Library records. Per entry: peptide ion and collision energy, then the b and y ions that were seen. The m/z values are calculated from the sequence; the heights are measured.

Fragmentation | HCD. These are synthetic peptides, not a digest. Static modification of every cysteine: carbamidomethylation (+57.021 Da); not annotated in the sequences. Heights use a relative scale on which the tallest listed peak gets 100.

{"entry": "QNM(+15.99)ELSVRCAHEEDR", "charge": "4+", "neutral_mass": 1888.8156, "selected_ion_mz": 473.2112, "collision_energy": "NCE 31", "Mz": [175.119, 243.109, 290.146, 343.149, 391.181, 419.188, 420.191, 448.205, 457.886, 458.683, 500.900, 536.733, 548.231, 549.912, 586.267, 629.783, 685.290, 686.325, 750.847, 756.327], "abundance": [48, 4, 33, 17, 7, 44, 93, 5, 73, 5, 41, 5, 100, 25, 16, 71, 5, 43, 20, 7], "label": ["y1", "b2", "y2", "y5(2+)", "y9(3+)", "y3", "y10(3+)", "b11(3+)", "y11(3+)", "y7(2+)", "y12(3+)", "y8(2+)", "y4", "y13(3+)", "y9(2+)", "y10(2+)", "y5", "y11(2+)", "y12(2+)", "y6"]}

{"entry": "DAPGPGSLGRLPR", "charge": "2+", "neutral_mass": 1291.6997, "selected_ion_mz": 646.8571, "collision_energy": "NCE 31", "Mz": [175.119, 187.071, 272.172, 284.124, 341.146, 385.256, 399.751, 476.788, 505.299, 553.825, 589.344, 598.378, 711.462, 855.516, 908.458, 952.569, 1009.590, 1106.643, 1118.595], "abundance": [2, 1, 2, 1, 1, 1, 1, 3, 1, 27, 100, 1, 1, 1, 1, 1, 1, 1, 1], "label": ["y1", "b2", "y2", "b3", "b4", "y3", "y7(2+)", "y9(2+)", "y10(2+)", "y11(2+)", "y12(2+)", "y5", "y6", "y8", "b10", "y9", "y10", "y11", "b12"]}

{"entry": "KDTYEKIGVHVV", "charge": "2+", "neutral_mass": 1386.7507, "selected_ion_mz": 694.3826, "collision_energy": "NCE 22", "Mz": [217.155, 244.129, 354.214, 510.303, 572.822, 586.309, 630.335, 635.843, 878.462, 1034.552, 1144.636, 1259.663], "abundance": [3, 4, 11, 5, 8, 41, 18, 100, 8, 8, 7, 4], "label": ["y2", "b2", "y3", "y5", "y10(2+)", "b10(2+)", "y11(2+)", "b11(2+)", "b7", "b9", "y10", "y11"]}

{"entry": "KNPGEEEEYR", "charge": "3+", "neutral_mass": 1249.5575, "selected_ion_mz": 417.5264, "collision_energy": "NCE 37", "Mz": [169.595, 175.119, 243.145, 338.182, 340.198, 397.219, 457.199, 467.225, 526.262, 596.267, 655.305, 725.310, 784.347, 911.374], "abundance": [1, 60, 28, 100, 5, 13, 1, 51, 12, 37, 4, 13, 1, 3], "label": ["y2(2+)", "y1", "b2", "y2", "b3", "b4", "b8(2+)", "y3", "b5", "y4", "b6", "y5", "b7", "y7"]}

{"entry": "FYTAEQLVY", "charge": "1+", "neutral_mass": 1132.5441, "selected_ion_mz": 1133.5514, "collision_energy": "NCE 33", "Mz": [182.081, 281.150, 311.139, 412.187, 483.224, 612.266, 740.325, 853.409, 952.477], "abundance": [7, 11, 79, 100, 33, 55, 64, 61, 6], "label": ["y1", "y2", "b2", "b3", "b4", "b5", "b6", "b7", "b8"]}

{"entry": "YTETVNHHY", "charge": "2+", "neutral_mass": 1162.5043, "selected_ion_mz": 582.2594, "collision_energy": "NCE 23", "Mz": [182.081, 265.118, 319.140, 385.683, 394.161, 450.204, 456.199, 491.723, 495.209, 500.728, 570.242, 594.277, 669.310, 708.320, 770.358, 845.379, 899.401, 982.438, 1000.448], "abundance": [7, 63, 13, 2, 10, 59, 11, 43, 12, 100, 49, 7, 29, 3, 55, 5, 92, 8, 19], "label": ["y1", "b2", "y2", "y6(2+)", "b3", "y7(2+)", "y3", "b8(2+)", "b4", "y8(2+)", "y4", "b5", "y5", "b6", "y6", "b7", "y7", "b8", "y8"]}

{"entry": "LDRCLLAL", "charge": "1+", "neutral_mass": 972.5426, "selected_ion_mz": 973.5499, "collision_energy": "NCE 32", "Mz": [229.118, 385.219, 545.250, 658.334, 745.439, 771.418, 842.455, 860.466], "abundance": [3, 25, 9, 10, 100, 14, 24, 100], "label": ["b2", "b3", "b4", "b5", "y6", "b6", "b7", "y7"]}

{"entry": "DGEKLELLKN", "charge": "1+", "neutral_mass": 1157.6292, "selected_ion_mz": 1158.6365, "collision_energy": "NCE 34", "Mz": [173.056, 261.156, 302.098, 374.240, 430.193, 487.324, 543.277, 616.366, 672.320, 729.451, 785.404, 857.545, 898.488, 1026.583, 1043.609], "abundance": [4, 18, 17, 5, 29, 9, 70, 15, 98, 9, 100, 7, 59, 19, 7], "label": ["b2", "y2", "b3", "y3", "b4", "y4", "b5", "y5", "b6", "y6", "b7", "y7", "b8", "b9", "y9"]}